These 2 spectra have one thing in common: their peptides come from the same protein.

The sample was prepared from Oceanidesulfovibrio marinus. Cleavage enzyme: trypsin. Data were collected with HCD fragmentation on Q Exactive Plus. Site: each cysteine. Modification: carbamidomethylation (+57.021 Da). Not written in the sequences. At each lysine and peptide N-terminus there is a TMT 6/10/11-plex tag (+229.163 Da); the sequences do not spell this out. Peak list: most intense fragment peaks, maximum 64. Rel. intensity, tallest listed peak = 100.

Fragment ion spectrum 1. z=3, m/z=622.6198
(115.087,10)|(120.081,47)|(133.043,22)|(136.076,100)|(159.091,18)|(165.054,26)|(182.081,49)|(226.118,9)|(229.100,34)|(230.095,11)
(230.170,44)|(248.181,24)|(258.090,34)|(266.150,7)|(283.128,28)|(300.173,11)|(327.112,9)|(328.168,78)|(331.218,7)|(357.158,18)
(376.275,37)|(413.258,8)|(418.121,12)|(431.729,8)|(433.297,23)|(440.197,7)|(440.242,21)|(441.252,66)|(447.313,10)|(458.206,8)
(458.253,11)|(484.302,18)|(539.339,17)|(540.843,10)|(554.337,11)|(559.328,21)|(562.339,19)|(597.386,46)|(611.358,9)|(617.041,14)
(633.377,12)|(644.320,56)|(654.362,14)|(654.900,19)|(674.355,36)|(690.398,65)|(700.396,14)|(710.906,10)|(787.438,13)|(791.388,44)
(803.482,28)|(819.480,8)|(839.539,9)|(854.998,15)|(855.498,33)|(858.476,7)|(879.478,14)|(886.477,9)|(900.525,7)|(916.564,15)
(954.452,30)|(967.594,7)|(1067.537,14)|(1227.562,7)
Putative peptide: NNADFYICPCVTY
Confidence: 99%
Runners-up: none found
Annotation:
(115.087,10) <?>|(120.081,47) <imm. F>|(133.043,22) <imm. C(cam)>|(136.076,100) <imm. Y>|(159.091,18) <?>|(165.054,26) <?>|(182.081,49) <y1>|(226.118,9) <?>|(229.100,34) <?>|(230.095,11) <?>
(230.170,44) <whole tag>|(248.181,24) <?>|(258.090,34) <?>|(266.150,7) <?>|(283.128,28) <y2>|(300.173,11) <?>|(327.112,9) <?>|(328.168,78) <?>|(331.218,7) <?>|(357.158,18) <internal-PCV>
(376.275,37) <?>|(413.258,8) <?>|(418.121,12) <internal-CPC>|(431.729,8) <?>|(433.297,23) <?>|(440.197,7) <?>|(440.242,21) <b2-H2O>|(441.252,66) <?>|(447.313,10) <?>|(458.206,8) <internal-PCVT>
(458.253,11) <b2>|(484.302,18) <?>|(539.339,17) <?>|(540.843,10) <?>|(554.337,11) <?>|(559.328,21) <?>|(562.339,19) <?>|(597.386,46) <?>|(611.358,9) <?>|(617.041,14) <?>
(633.377,12) <?>|(644.320,56) <b4>|(654.362,14) <?>|(654.900,19) <?>|(674.355,36) <?>|(690.398,65) <?>|(700.396,14) <?>|(710.906,10) <?>|(787.438,13) <?>|(791.388,44) <b5>
(803.482,28) <?>|(819.480,8) <?>|(839.539,9) <?>|(854.998,15) <?>|(855.498,33) <?>|(858.476,7) <?>|(879.478,14) <?>|(886.477,9) <?>|(900.525,7) <?>|(916.564,15) <?>
(954.452,30) <b6>|(967.594,7) <?>|(1067.537,14) <b7>|(1227.562,7) <b8>

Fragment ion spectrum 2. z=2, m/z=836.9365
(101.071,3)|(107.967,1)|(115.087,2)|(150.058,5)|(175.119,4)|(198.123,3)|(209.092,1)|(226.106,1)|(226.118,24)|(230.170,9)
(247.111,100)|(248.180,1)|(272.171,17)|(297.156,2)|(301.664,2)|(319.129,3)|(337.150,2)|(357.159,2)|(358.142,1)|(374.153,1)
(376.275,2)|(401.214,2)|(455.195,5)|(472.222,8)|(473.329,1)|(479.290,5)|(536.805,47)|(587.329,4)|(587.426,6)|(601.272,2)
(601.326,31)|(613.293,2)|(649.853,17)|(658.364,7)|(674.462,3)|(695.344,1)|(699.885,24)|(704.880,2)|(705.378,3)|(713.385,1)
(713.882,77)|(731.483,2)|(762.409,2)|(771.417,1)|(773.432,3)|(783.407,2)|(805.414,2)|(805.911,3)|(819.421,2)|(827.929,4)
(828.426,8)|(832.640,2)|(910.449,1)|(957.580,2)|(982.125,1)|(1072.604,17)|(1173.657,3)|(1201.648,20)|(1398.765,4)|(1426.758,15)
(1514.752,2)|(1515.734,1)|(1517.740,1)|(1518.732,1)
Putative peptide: KSGPEDEPQPM
Confidence: 99%
Runners-up: none found
Annotation:
(101.071,3) <imm. Q>|(107.967,1) <?>|(115.087,2) <?>|(150.058,5) <y1>|(175.119,4) <?>|(198.123,3) <internal-PQ-CO>|(209.092,1) <?>|(226.106,1) <?>|(226.118,24) <internal-PQ>|(230.170,9) <whole tag>
(247.111,100) <y2>|(248.180,1) <?>|(272.171,17) <?>|(297.156,2) <?>|(301.664,2) <?>|(319.129,3) <?>|(337.150,2) <?>|(357.159,2) <y3-H2O>|(358.142,1) <y3-NH3>|(374.153,1) <?>
(376.275,2) <?>|(401.214,2) <?>|(455.195,5) <y4-NH3>|(472.222,8) <y4>|(473.329,1) <?>|(479.290,5) <b5++>|(536.805,47) <b6++>|(587.329,4) <?>|(587.426,6) <b1>|(601.272,2) <?>
(601.326,31) <b7++>|(613.293,2) <?>|(649.853,17) <b8++>|(658.364,7) <?>|(674.462,3) <b2>|(695.344,1) <?>|(699.885,24) <?>|(704.880,2) <b9-H2O++>|(705.378,3) <?>|(713.385,1) <?>
(713.882,77) <b9++>|(731.483,2) <b3>|(762.409,2) <b10++>|(771.417,1) <?>|(773.432,3) <?>|(783.407,2) <?>|(805.414,2) <?>|(805.911,3) <?>|(819.421,2) <?>|(827.929,4) <precursor-H2O++>
(828.426,8) <precursor-NH3++>|(832.640,2) <?>|(910.449,1) <?>|(957.580,2) <b5>|(982.125,1) <?>|(1072.604,17) <b6>|(1173.657,3) <a7>|(1201.648,20) <b7>|(1398.765,4) <a9>|(1426.758,15) <b9>
(1514.752,2) <?>|(1515.734,1) <?>|(1517.740,1) <?>|(1518.732,1) <?>

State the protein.
Uncharacterized protein (DQK91_12080, A0A6P1ZIC1).

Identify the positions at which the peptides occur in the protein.
NNADFYICPCVTY (62-74), KSGPEDEPQPM (171-181).

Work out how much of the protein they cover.
Residues covered: 24; residues in the protein: 200; coverage: 12%.